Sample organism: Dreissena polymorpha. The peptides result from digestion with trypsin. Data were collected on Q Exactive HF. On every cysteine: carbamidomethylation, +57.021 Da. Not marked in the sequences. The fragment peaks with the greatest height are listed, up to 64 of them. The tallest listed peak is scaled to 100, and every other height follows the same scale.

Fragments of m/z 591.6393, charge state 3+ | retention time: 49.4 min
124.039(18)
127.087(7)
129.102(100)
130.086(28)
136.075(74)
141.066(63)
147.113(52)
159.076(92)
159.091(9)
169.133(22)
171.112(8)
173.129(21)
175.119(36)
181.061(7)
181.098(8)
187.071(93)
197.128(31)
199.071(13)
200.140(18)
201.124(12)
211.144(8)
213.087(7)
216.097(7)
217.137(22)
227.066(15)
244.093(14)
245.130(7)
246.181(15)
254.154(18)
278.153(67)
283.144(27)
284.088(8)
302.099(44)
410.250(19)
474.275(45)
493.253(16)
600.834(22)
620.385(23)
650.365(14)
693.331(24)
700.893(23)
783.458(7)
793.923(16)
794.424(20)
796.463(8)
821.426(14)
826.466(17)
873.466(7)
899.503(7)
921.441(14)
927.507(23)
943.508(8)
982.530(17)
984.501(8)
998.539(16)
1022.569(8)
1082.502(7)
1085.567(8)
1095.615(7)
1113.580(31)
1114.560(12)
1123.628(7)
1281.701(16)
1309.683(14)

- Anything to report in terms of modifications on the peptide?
  No.

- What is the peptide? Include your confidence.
  1. GEDATVTRPAVAMPVMK, probability 0.99

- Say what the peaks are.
  129.102	y1-H2O
130.086	y1-NH3
147.113	y1
159.076	a2
187.071	b2
278.153	y2
284.088	b3-H2O
302.099	b3
474.275	y4
600.834	y11 2+
650.365	y12 2+
700.893	y13 2+
793.923	y15 2+
794.424	y15 2+ M+1
943.508	y9
1281.701	y12-H2O

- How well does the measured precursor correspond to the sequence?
  By calculation the m/z is 591.6393, which means an error of 0.0 ppm.

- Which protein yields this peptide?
  methylmalonate-semialdehyde dehydrogenase (CoA acylating) (DPMN_094828, A0A9D4L5R8), residues 506 to 522.

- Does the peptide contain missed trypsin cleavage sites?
  No site was missed.